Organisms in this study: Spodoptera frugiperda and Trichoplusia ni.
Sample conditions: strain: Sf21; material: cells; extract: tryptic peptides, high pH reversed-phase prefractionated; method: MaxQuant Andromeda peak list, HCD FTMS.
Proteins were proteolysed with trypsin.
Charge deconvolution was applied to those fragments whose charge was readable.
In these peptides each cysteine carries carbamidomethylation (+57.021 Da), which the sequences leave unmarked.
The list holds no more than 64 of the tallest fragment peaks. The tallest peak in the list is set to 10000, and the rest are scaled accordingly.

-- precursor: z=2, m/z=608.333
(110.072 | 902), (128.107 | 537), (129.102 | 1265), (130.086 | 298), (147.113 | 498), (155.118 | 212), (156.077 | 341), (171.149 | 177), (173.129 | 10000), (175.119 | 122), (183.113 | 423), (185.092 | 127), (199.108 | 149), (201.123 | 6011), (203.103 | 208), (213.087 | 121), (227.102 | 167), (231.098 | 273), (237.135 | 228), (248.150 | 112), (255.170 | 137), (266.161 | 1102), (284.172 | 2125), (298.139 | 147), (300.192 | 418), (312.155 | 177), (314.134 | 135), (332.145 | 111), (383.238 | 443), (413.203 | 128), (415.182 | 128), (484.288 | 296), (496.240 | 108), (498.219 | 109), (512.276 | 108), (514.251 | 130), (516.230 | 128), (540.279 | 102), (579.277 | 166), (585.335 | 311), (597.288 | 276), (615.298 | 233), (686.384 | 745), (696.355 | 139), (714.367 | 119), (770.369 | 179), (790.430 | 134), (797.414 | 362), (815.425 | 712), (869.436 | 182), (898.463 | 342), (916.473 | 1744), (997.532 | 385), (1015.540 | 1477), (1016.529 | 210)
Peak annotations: 147.113 (y1 +K) | 284.172 (y2 +H) | 383.238 (y3 +V) | 484.288 (y4 +T) | 585.335 (y5 +T) | 686.384 (y6 +T) | 815.425 (y7 +E) | 916.473 (y8 +T) | 1015.540 (y9 +V) | 201.123 (b2 +TV) | 300.192 (b3 +V) | 129.102 (y1-H2O) | 130.086 (y1-NH3) | 266.161 (y2-H2O) | 797.414 (y7-H2O) | 898.463 (y8-H2O) | 997.532 (y9-H2O) | 183.113 (b2-H2O) | 512.276 (b5-H2O) | 714.367 (b7-H2O) | 173.129 (a2) | 185.092 (int. TT-H2O) | 203.103 (int. TT) | 213.087 (int. TE-H2O) | 231.098 (int. TE) | 237.135 (int. VH) | 314.134 (int. TET-H2O) | 332.145 (int. TET) | 110.072 (H immonium)
Sequence: TVVTETTTVHK - confident, 99%
Chemical formula: C52H90N14O19 | Calculated mass: 1214.6507 Da | Explained intensity: 87% | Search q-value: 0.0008 | Observed mass: 1214.651 Da | Residues the ladder does not order: T1-V2